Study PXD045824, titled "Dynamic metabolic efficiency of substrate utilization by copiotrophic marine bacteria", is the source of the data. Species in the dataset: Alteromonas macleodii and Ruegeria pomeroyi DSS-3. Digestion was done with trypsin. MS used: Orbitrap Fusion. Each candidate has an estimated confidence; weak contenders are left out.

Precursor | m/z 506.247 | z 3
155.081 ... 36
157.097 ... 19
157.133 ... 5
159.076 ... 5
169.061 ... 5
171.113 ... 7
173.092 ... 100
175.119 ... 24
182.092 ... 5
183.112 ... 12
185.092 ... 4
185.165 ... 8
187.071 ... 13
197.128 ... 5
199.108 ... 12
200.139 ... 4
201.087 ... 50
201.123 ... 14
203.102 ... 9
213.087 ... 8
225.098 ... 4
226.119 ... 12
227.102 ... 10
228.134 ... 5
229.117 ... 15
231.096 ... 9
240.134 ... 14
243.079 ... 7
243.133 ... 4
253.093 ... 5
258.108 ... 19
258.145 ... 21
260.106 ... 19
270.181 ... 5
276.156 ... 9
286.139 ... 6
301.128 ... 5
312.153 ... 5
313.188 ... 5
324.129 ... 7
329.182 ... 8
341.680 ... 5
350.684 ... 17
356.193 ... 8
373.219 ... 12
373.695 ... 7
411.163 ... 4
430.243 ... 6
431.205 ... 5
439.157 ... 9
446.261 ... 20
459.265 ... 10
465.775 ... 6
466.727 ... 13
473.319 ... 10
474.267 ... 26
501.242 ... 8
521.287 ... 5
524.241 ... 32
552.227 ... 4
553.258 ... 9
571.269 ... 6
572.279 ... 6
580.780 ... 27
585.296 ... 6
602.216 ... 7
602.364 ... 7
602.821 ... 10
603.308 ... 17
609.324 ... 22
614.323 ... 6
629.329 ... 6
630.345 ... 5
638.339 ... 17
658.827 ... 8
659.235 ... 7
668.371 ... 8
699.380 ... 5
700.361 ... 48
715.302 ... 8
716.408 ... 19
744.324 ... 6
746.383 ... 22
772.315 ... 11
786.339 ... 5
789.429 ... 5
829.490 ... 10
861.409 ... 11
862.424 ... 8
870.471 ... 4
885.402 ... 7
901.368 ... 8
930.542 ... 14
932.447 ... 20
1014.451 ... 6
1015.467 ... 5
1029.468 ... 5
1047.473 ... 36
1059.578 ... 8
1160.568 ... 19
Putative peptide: AEGVLDADHYGLEK, 0.99
Molecular formula: C66H101N17O24
Monoisotopic mass: 1515.7205 Da
Matched intensity: 39%
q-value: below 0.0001
Source protein: Lon protease (lon, Q5LQ83)
Protein positions: 314-327
Taxon: Ruegeria pomeroyi
Measured neutral mass: 1515.719 Da
Stretches of unproven order: A1-E2, G11-L12, E13-K14
What each peak is:
173.092,a2
201.087,b2
258.108,b3
258.145,y2-H2O
270.181,internal GVL
276.156,y2
286.139,internal EGV
324.129,internal ADH
373.695,y6++
431.205,y7++
439.157,internal DADH
446.261,y4
466.727,y8++
524.241,y9++
580.780,y10++
609.324,y5
658.827,y12++
746.383,y6
861.409,y7
932.447,y8
1029.468,y9-H2O
1047.473,y9
1160.568,y10
Probably co-isolated: MQVTETLNEGLKR [z=3] - y1 175.119, b2 260.106, y4 473.319, y5 602.364, y6 716.408, y7 829.490, y8 930.542, y9 1059.578